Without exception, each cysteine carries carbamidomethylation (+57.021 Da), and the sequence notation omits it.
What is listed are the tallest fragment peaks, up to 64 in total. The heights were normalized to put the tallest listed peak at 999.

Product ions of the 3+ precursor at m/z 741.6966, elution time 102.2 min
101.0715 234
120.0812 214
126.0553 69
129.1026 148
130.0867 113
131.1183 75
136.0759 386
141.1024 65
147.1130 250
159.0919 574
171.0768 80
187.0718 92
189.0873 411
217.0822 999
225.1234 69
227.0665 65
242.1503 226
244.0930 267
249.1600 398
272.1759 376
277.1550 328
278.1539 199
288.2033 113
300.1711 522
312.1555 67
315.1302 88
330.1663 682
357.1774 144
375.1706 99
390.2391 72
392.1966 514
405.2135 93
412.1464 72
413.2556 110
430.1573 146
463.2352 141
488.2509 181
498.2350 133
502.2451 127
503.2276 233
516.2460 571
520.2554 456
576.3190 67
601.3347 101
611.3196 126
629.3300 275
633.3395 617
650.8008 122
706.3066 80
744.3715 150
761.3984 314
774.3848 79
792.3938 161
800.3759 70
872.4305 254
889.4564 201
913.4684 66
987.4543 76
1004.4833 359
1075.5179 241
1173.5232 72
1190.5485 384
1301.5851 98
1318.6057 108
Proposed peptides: {"SELWIYLQDADQQLQNMK": "99%"}
Modifications: none
Molecular formula: C98H151N25O32S
Matched intensity: 93%
Protein match: Nesprin-1 (SYNE1, Q8NF91)
Location: 4140-4157
Measured neutral mass: 2222.068 Da
Matched peaks:
147.1130  y1+
278.1539  y2+
392.1966  y3+
520.2554  y4+
633.3395  y5+
761.3984  y6+
889.4564  y7+
1004.4833  y8+
1075.5179  y9+
1190.5485  y10+
1318.6057  y11+
217.0822  b2+
330.1663  b3+
516.2460  b4+
629.3300  b5+
792.3938  b6+
129.1026  y1-H2O+
130.0867  y1-NH3+
375.1706  y3-NH3+
502.2451  y4-H2O+
503.2276  y4-NH3+
744.3715  y6-NH3+
872.4305  y7-NH3+
987.4543  y8-NH3+
1173.5232  y10-NH3+
1301.5851  y11-NH3+
650.8008  y11-H2O++
312.1555  b3-H2O+
498.2350  b4-H2O+
611.3196  b5-H2O+
774.3848  b6-H2O+
189.0873  a2+
488.2509  a4+
601.3347  a5+
187.0718  int DA
242.1503  int LQ
244.0930  int QD
249.1600  int IY-CO
272.1759  int LW-CO
277.1550  int IY
300.1711  int LW
315.1302  int QDA
357.1774  int LQD
390.2391  int IYL
405.2135  int YLQ
413.2556  int LWI
430.1573  int QDAD
463.2352  int WIY
576.3190  int LWIY
101.0715  Q immonium
136.0759  Y immonium
159.0919  W immonium

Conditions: Taxon: Homo sapiens. The sample: material: kidney tissue; method: LC-MS/MS, Q Exactive HF. Digestion of the proteins employed trypsin. Fragmentation was carried out by HCD.